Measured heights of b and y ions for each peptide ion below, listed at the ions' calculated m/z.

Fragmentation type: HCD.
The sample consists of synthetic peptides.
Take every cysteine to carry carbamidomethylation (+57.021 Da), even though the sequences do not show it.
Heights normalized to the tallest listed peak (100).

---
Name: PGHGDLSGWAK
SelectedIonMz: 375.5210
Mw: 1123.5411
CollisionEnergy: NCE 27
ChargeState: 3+
peak_list:
  - [146.574, 7, "b3^2"]
  - [147.113, 20, "y1"]
  - [155.081, 1, "b2"]
  - [175.085, 3, "b4^2"]
  - [202.618, 1, "y3^2"]
  - [218.150, 36, "y2"]
  - [231.129, 2, "y4^2"]
  - [232.598, 100, "b5^2"]
  - [274.645, 8, "y5^2"]
  - [289.140, 9, "b6^2"]
  - [292.140, 8, "b3"]
  - [331.187, 1, "y6^2"]
  - [332.656, 7, "b7^2"]
  - [349.162, 6, "b4"]
  - [361.167, 2, "b8^2"]
  - [404.229, 16, "y3"]
  - [454.206, 1, "b9^2"]
  - [461.251, 59, "y4"]
  - [464.189, 81, "b5"]
  - [485.741, 2, "y9^2"]
  - [514.251, 7, "y10^2"]
  - [548.283, 83, "y5"]
  - [577.273, 16, "b6"]
  - [661.367, 9, "y6"]
  - [664.305, 2, "b7"]
  - [721.326, 8, "b8"]
  - [776.394, 2, "y7"]
  - [833.415, 3, "y8"]
  - [907.406, 1, "b9"]

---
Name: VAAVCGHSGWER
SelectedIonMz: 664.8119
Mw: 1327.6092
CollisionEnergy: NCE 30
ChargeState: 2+
peak_list:
  - [171.113, 60, "b2"]
  - [175.119, 35, "y1"]
  - [242.150, 100, "b3"]
  - [304.162, 4, "y2"]
  - [341.218, 14, "b4"]
  - [494.706, 6, "y8^2"]
  - [547.262, 15, "y4"]
  - [634.294, 31, "y5"]
  - [771.353, 6, "y6"]
  - [828.375, 34, "y7"]
  - [988.405, 11, "y8"]
  - [1158.511, 5, "y10"]

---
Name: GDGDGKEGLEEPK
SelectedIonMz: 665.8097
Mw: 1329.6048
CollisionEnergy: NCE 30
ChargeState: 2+
peak_list:
  - [147.113, 14, "y1"]
  - [173.056, 6, "b2"]
  - [230.077, 6, "b3"]
  - [244.166, 100, "y2"]
  - [345.104, 6, "b4"]
  - [373.208, 8, "y3"]
  - [465.251, 5, "y8^2"]
  - [493.761, 28, "y9^2"]
  - [502.251, 8, "y4"]
  - [530.221, 7, "b6"]
  - [579.786, 55, "y11^2"]
  - [637.299, 10, "y12^2"]
  - [672.356, 20, "y6"]
  - [716.285, 8, "b8"]
  - [801.399, 30, "y7"]
  - [829.369, 10, "b9"]
  - [958.411, 12, "b10"]
  - [986.515, 13, "y9"]
  - [1087.454, 31, "b11"]

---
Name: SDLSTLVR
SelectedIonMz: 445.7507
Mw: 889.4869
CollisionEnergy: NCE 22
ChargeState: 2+
peak_list:
  - [175.119, 7, "y1"]
  - [203.066, 43, "b2"]
  - [244.663, 1, "y4^2"]
  - [274.187, 8, "y2"]
  - [316.150, 21, "b3"]
  - [344.721, 13, "y6^2"]
  - [387.271, 12, "y3"]
  - [402.235, 1, "y7^2"]
  - [403.182, 7, "b4"]
  - [488.319, 43, "y4"]
  - [504.230, 1, "b5"]
  - [575.351, 100, "y5"]
  - [617.314, 1, "b6"]
  - [688.435, 51, "y6"]
  - [716.383, 1, "b7"]
  - [803.462, 4, "y7"]

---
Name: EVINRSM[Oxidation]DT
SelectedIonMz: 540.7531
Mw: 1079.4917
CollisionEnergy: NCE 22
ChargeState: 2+
peak_list:
  - [120.066, 17, "y1"]
  - [229.118, 49, "b2"]
  - [235.092, 43, "y2"]
  - [342.202, 10, "b3"]
  - [382.128, 6, "y3"]
  - [423.711, 3, "b7^2"]
  - [426.698, 45, "y7^2"]
  - [469.160, 12, "y4"]
  - [476.232, 4, "y8^2"]
  - [481.224, 14, "b8^2"]
  - [612.346, 11, "b5"]
  - [625.261, 21, "y5"]
  - [699.378, 4, "b6"]
  - [739.304, 87, "y6"]
  - [846.414, 17, "b7"]
  - [852.388, 100, "y7"]
  - [961.441, 8, "b8"]

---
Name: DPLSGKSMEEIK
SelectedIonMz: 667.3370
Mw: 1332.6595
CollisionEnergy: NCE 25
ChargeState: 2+
peak_list:
  - [147.113, 91, "y1"]
  - [213.087, 34, "b2"]
  - [260.197, 100, "y2"]
  - [326.171, 34, "b3"]
  - [389.239, 4, "y3"]
  - [413.203, 26, "b4"]
  - [504.755, 4, "y9^2"]
  - [537.742, 6, "b10^2"]
  - [561.297, 6, "y10^2"]
  - [598.320, 5, "b6"]
  - [609.824, 52, "y11^2"]
  - [736.355, 17, "y6"]
  - [921.471, 25, "y8"]
  - [1008.503, 29, "y9"]

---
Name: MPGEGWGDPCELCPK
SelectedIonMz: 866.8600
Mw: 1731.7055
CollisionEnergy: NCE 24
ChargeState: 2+
peak_list:
  - [147.113, 5, "y1"]
  - [244.166, 40, "y2"]
  - [286.122, 5, "b3"]
  - [404.196, 25, "y3"]
  - [415.165, 22, "b4"]
  - [658.265, 18, "b6"]
  - [715.287, 6, "b7"]
  - [801.340, 98, "y14^2"]
  - [830.314, 66, "b8"]
  - [903.406, 100, "y7"]
  - [1018.433, 7, "y8"]
  - [1075.455, 43, "y9"]
  - [1216.440, 6, "b11"]
  - [1261.534, 10, "y10"]
  - [1318.555, 22, "y11"]
  - [1489.554, 9, "b13"]

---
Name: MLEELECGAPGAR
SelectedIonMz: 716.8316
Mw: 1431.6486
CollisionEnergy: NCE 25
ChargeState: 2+
peak_list:
  - [175.119, 6, "y1"]
  - [245.132, 38, "b2"]
  - [246.156, 2, "y2"]
  - [303.178, 4, "y3"]
  - [344.663, 1, "y7^2"]
  - [374.174, 26, "b3"]
  - [400.230, 100, "y4"]
  - [465.727, 2, "y9^2"]
  - [471.267, 12, "y5"]
  - [503.217, 29, "b4"]
  - [528.289, 37, "y6"]
  - [530.248, 2, "y10^2"]
  - [594.769, 10, "y11^2"]
  - [616.301, 16, "b5"]
  - [651.311, 6, "y12^2"]
  - [688.320, 68, "y7"]
  - [745.344, 13, "b6"]
  - [817.362, 74, "y8"]
  - [905.374, 5, "b7"]
  - [930.446, 37, "y9"]
  - [962.396, 4, "b8"]
  - [1033.433, 17, "b9"]
  - [1059.489, 32, "y10"]
  - [1188.531, 37, "y11"]
  - [1258.544, 1, "b12"]
  - [1301.615, 3, "y12"]

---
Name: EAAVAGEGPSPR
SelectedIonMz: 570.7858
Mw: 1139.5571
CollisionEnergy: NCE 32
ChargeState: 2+
peak_list:
  - [175.119, 1, "y1"]
  - [201.087, 17, "b2"]
  - [272.124, 32, "b3"]
  - [272.172, 4, "y2"]
  - [321.664, 1, "y6^2"]
  - [359.204, 1, "y3"]
  - [371.193, 6, "b4"]
  - [385.693, 1, "y8^2"]
  - [435.227, 1, "y9^2"]
  - [442.230, 1, "b5"]
  - [456.257, 8, "y4"]
  - [470.746, 1, "y10^2"]
  - [499.251, 1, "b6"]
  - [513.278, 32, "y5"]
  - [642.321, 8, "y6"]
  - [699.342, 66, "y7"]
  - [770.379, 100, "y8"]
  - [869.448, 22, "y9"]
  - [940.485, 14, "y10"]
  - [1011.522, 1, "y11"]

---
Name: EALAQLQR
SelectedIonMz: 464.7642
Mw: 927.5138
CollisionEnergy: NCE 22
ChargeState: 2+
peak_list:
  - [175.119, 21, "y1"]
  - [201.087, 35, "b2"]
  - [272.664, 7, "y4^2"]
  - [303.178, 34, "y2"]
  - [308.182, 17, "y5^2"]
  - [314.171, 15, "b3"]
  - [364.724, 43, "y6^2"]
  - [385.208, 6, "b4"]
  - [400.243, 4, "y7^2"]
  - [416.262, 70, "y3"]
  - [513.267, 3, "b5"]
  - [544.320, 90, "y4"]
  - [615.357, 100, "y5"]
  - [626.351, 2, "b6"]
  - [728.441, 41, "y6"]
  - [754.409, 1, "b7"]
  - [799.478, 3, "y7"]

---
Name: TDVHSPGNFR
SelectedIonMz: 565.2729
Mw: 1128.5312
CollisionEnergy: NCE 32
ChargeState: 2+
peak_list:
  - [175.119, 5, "y1"]
  - [217.082, 19, "b2"]
  - [316.150, 2, "b3"]
  - [322.187, 1, "y2"]
  - [339.172, 1, "y6^2"]
  - [407.701, 49, "y7^2"]
  - [453.209, 22, "b4"]
  - [457.236, 25, "y8^2"]
  - [493.252, 4, "y4"]
  - [514.749, 5, "y9^2"]
  - [540.241, 18, "b5"]
  - [590.305, 96, "y5"]
  - [677.337, 100, "y6"]
  - [808.358, 1, "b8"]
  - [814.395, 30, "y7"]
  - [913.464, 3, "y8"]
  - [955.427, 1, "b9"]
  - [1028.491, 1, "y9"]

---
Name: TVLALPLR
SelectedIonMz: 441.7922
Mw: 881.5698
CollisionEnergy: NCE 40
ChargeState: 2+
peak_list:
  - [175.119, 31, "y1"]
  - [201.123, 43, "b2"]
  - [288.203, 1, "y2"]
  - [314.207, 6, "b3"]
  - [385.256, 35, "y3"]
  - [498.340, 24, "y4"]
  - [569.377, 56, "y5"]
  - [682.461, 100, "y6"]
  - [781.529, 2, "y7"]

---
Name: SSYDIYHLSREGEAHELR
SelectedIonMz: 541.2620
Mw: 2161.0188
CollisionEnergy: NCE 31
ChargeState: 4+
peak_list:
  - [175.071, 27, "b2"]
  - [175.119, 15, "y1"]
  - [277.656, 5, "y4^2"]
  - [288.203, 20, "y2"]
  - [313.174, 4, "y5^2"]
  - [338.135, 2, "b3"]
  - [395.199, 3, "y10^3"]
  - [417.246, 5, "y3"]
  - [432.893, 4, "y11^3"]
  - [453.162, 5, "b4"]
  - [478.580, 24, "y12^3"]
  - [532.934, 36, "y13^3"]
  - [554.305, 5, "y4"]
  - [570.629, 37, "y14^3"]
  - [592.294, 25, "y10^2"]
  - [608.971, 76, "y15^3"]
  - [625.342, 9, "y5"]
  - [648.836, 42, "y11^2"]
  - [663.310, 100, "b17^3"]
  - [663.326, 100, "y16^3"]
  - [692.336, 30, "y17^3"]
  - [717.366, 52, "y12^2"]
  - [754.384, 2, "y6"]
  - [798.898, 42, "y13^2"]
  - [855.440, 16, "y14^2"]
  - [912.953, 15, "y15^2"]

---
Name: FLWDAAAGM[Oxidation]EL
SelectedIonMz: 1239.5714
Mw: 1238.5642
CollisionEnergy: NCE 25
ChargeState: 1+
peak_list:
  - [261.160, 3, "b2"]
  - [408.180, 10, "y3"]
  - [465.201, 13, "y4"]
  - [536.238, 39, "y5"]
  - [562.266, 15, "b4"]
  - [607.276, 61, "y6"]
  - [633.303, 26, "b5"]
  - [678.313, 33, "y7"]
  - [704.340, 86, "b6"]
  - [775.377, 89, "b7"]
  - [793.340, 31, "y8"]
  - [832.399, 35, "b8"]
  - [979.419, 100, "y9"]
  - [979.434, 100, "b9"]
  - [1092.503, 4, "y10"]
  - [1108.477, 58, "b10"]